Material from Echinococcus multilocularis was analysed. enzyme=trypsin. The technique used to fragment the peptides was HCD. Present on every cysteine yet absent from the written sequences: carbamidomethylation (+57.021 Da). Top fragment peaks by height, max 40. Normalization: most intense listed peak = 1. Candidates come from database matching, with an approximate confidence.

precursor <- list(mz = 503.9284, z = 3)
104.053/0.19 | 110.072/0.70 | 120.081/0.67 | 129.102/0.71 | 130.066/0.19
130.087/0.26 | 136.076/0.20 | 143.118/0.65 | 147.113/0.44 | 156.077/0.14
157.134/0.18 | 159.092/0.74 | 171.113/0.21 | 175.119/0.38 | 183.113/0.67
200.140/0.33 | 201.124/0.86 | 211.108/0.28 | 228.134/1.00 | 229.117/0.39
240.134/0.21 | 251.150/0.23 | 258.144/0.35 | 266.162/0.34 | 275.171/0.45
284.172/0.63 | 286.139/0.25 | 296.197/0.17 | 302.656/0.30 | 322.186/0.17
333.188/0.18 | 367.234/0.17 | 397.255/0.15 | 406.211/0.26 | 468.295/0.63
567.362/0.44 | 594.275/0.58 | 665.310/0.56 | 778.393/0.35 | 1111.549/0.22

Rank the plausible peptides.
LDGIEDNWVALHK
Reliability: firm
Runners-up: -

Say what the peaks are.
a2 = 201.12 | imm(W) = 159.09 | y1-H2O = 129.10 | imm(H) = 110.07 | int(GI-CO) = 143.12 | y4 = 468.30 | y2 = 284.17 | y1 = 147.11 | y5 = 567.36 | b2 = 229.12 | a3 = 258.14 | y2-H2O = 266.16 | b2-H2O = 211.11 | y1-NH3 = 130.09 | b3 = 286.14 | int(LH) = 251.15 | y9 = 1111.55 | int(GI) = 171.11 | int(ALH) = 322.19 | y3 = 397.26
Likely co-fragmented peptide: LNLAGMMGAK/2 at m/z 503.27, with b2 = 228.13 | y3 = 275.17 | y4 = 406.21 | y6 = 594.28 | y7 = 665.31 | y8 = 778.39